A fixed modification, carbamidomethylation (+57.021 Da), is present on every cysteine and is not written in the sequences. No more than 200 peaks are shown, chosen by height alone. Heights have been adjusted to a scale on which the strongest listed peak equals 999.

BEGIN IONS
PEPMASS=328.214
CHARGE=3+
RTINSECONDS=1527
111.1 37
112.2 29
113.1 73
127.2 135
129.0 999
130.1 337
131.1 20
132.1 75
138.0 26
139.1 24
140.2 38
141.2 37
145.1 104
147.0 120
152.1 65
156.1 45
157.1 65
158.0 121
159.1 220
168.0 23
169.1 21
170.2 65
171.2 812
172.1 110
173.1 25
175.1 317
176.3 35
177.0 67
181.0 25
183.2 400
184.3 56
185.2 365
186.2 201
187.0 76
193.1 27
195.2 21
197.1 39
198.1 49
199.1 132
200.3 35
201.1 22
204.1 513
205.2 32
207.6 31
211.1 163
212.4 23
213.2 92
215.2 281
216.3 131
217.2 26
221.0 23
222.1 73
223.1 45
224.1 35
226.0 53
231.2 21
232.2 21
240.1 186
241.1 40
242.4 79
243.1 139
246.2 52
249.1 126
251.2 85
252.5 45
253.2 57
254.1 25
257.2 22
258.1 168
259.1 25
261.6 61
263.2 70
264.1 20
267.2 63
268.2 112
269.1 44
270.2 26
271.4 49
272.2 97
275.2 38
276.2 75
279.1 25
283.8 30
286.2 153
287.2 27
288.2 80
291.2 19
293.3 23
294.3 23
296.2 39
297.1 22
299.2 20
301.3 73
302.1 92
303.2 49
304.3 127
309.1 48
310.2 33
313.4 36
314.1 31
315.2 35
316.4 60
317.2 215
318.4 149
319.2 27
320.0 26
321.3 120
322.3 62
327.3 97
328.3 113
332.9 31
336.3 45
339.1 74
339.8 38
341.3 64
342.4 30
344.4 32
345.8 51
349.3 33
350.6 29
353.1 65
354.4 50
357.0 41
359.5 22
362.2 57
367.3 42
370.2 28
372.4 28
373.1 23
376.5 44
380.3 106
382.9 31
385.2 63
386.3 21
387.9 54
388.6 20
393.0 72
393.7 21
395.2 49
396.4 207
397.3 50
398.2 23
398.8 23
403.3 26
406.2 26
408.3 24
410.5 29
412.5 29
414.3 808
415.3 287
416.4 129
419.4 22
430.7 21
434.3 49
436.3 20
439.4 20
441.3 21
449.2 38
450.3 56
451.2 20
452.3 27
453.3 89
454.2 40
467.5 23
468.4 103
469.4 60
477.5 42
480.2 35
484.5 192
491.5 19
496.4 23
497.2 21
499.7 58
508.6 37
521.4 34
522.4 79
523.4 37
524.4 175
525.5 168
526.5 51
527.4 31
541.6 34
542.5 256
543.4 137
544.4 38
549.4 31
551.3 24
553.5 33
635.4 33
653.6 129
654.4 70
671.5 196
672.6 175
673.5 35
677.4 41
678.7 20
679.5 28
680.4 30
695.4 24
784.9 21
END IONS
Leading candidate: VVLEKPIGK (confidence 0.99)
Modified residues: none
Bond coverage: 7 of 8
Protein's organism: Methylorubrum extorquens
Order taken from the database: none
What each peak is: 129.0 is y1-H2O; 147.0 is y1; 171.2 is a2; 199.1 is b2; 204.1 is y2; 317.2 is y3; 414.3 is y4; 415.3 is y4 13C; 542.5 is y5; 671.5 is y6

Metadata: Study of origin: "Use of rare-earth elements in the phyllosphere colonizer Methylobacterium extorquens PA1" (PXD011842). The sample was taken from Methylorubrum extorquens PA1. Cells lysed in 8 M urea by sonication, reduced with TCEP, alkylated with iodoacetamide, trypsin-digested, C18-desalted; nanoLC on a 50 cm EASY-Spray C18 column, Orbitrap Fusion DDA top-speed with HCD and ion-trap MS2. The sample: strain: PA1; material: bacterial cells. Digested with trypsin. MS instrument: Orbitrap Fusion | fragmentation: HCD. Fragments were measured at unit resolution, so match them within 0.5 m/z.